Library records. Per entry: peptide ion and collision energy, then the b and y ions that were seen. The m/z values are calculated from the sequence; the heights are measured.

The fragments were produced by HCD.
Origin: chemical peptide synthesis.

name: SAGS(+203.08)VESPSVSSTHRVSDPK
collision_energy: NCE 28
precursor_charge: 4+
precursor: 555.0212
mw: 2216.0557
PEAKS
(147.113, 6) y1
(159.076, 20) b2
(216.098, 11) b3
(244.166, 100) y2
(557.286, 2) y10++
(650.336, 3) y12++
(698.863, 34) y13++
(742.379, 30) y14++
(806.900, 59) y15++
(856.434, 18) y16++
(886.427, 23) b16++

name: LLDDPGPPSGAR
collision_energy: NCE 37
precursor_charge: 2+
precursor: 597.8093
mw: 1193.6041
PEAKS
(175.119, 3) y1
(227.175, 12) b2
(292.661, 12) y6++
(303.178, 1) y3
(342.202, 5) b3
(369.698, 11) y8++
(390.210, 2) y4
(457.229, 3) b4
(487.262, 7) y5
(584.315, 14) y6
(641.337, 16) y7
(738.389, 100) y8
(853.416, 4) y9
(968.443, 10) y10
(1081.527, 2) y11

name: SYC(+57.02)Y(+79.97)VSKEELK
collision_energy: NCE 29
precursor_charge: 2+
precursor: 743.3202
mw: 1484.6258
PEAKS
(147.113, 19) y1
(251.103, 15) b2
(260.197, 28) y2
(389.239, 8) y3
(411.133, 11) b3
(518.282, 12) y4
(613.725, 3) b9++
(618.273, 100) y9++
(646.377, 10) y5
(654.163, 14) b4
(699.804, 22) y10++
(733.409, 34) y6
(753.231, 8) b5
(832.477, 32) y7
(840.263, 4) b6
(968.358, 1) b7
(1075.507, 35) y8
(1097.401, 6) b8
(1226.443, 23) b9
(1235.538, 42) y9
(1339.528, 11) b10

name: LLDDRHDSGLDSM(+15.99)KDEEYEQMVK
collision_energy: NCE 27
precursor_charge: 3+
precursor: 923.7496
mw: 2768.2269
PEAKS
(147.113, 100) y1
(766.834, 100) y12++
(800.375, 100) b14++
(857.889, 50) b15++
(865.416, 100) b7
(1055.471, 50) y8
(1170.498, 100) y9
(1197.014, 100) b20++
(1237.581, 100) b11
(1312.068, 50) b22++

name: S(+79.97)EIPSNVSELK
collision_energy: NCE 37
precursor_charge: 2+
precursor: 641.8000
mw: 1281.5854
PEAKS
(147.113, 12) y1
(260.197, 14) y2
(297.048, 17) b2
(389.239, 5) y3
(410.132, 12) b3
(437.237, 21) y8++
(476.271, 21) y4
(575.340, 6) y5
(689.383, 10) y6
(776.415, 25) y7
(873.468, 100) y8
(986.552, 3) y9

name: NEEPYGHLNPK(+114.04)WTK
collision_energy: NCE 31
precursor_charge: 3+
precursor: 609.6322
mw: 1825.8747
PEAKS
(147.113, 7) y1
(244.093, 33) b2
(248.160, 13) y2
(373.135, 15) b3
(387.219, 4) y5++
(434.240, 12) y3
(444.240, 1) y6++
(569.312, 11) y8++
(597.823, 15) y9++
(676.378, 3) y4
(679.354, 14) y10++
(697.328, 1) b11++
(727.881, 100) y11++
(773.430, 31) y5
(792.402, 12) y12++
(856.923, 3) y13++
(887.473, 17) y6
(1000.557, 13) y7
(1137.616, 3) y8
(1194.638, 6) y9
(1357.701, 2) y10